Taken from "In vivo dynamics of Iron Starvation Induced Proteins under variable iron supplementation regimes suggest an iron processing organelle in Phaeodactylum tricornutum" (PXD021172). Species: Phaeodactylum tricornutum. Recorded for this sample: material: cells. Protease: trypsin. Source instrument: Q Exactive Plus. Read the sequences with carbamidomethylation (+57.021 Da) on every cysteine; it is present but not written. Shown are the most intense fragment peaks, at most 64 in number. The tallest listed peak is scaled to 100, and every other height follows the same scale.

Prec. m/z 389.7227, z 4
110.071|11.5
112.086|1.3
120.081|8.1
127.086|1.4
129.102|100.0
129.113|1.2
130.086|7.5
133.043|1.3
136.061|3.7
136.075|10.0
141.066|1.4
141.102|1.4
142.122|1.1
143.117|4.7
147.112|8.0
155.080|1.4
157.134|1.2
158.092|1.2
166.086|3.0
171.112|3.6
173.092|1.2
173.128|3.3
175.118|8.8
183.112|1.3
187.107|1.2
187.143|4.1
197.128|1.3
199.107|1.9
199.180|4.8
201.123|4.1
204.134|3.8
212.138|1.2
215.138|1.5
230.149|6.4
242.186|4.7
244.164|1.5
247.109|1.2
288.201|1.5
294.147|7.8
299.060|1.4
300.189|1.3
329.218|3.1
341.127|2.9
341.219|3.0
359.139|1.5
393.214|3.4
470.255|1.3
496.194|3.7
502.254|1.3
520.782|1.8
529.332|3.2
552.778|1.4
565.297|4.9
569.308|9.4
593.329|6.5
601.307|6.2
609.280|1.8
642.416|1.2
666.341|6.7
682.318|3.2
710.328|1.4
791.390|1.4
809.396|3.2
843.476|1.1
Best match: ILKPTCHITVVM(+15.99)K
Reliability: firm
Other possibilities: -
Formula: C69H122N18O18S2 | Calculated monoisotopic mass: 1554.8626 Da | Explained intensity: 60% | Bonds covered: 8 of 12 | Residues whose order the peaks leave open: I1-K3, H7-I8, T9-V10
Annotated peaks:
147.112 y1
294.147 y2
393.214 y3
593.329 y5
843.476 y7
502.254 y8^2+
552.778 y9^2+
601.307 y10^2+
129.102 y1-H2O
130.086 y1-NH3
230.149 y2-CH4SO
329.218 y3-CH4SO
529.332 y5-CH4SO
642.416 y6-CH4SO
470.255 y8-CH4SO^2+
520.782 y9-CH4SO^2+
569.308 y10-CH4SO^2+
199.180 a2
110.071 imm. H
133.043 imm. C(cam)